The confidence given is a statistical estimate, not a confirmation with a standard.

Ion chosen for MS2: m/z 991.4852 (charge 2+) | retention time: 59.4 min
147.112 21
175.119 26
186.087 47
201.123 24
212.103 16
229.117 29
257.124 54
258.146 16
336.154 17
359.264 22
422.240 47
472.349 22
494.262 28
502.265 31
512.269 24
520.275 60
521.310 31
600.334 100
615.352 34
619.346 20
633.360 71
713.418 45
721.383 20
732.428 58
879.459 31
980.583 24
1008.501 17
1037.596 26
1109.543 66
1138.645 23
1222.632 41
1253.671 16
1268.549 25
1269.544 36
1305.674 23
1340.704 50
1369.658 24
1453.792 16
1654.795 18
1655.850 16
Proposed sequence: GQAAGDLM[Oxidation]ITESAAEVFQK
Estimated confidence: 99%
Modified residues: oxidation on M8
Theoretical neutral mass: 1980.9463 Da
Error: +4.8 ppm
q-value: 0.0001
Measured neutral mass: 1980.956 Da
Order not shown by the fragments: G1-Q2, G5-L7, S12-A13, A14-E15, F17-Q18
Fragment ions:
y1: 147.11
b2: 186.09
b3: 257.12
y2-NH3: 258.15
y3: 422.24
y4: 521.31
y6: 721.38
y8: 879.46
y9: 1008.50
y10: 1109.54
y11: 1222.63
y12-CH4SO: 1305.67
y12: 1369.66
y15: 1654.80

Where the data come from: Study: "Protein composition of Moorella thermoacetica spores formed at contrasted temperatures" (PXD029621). Organism: Moorella thermoacetica ATCC 39073. Experimental condition: strain: ATCC 39073; material: spores; treatment: sporulation at 55 °C; medium: meat liver agar; extract: total spore protein extract. The protein sample was treated with trypsin for digestion. How were the spectra acquired? On Exactive Plus, using HCD.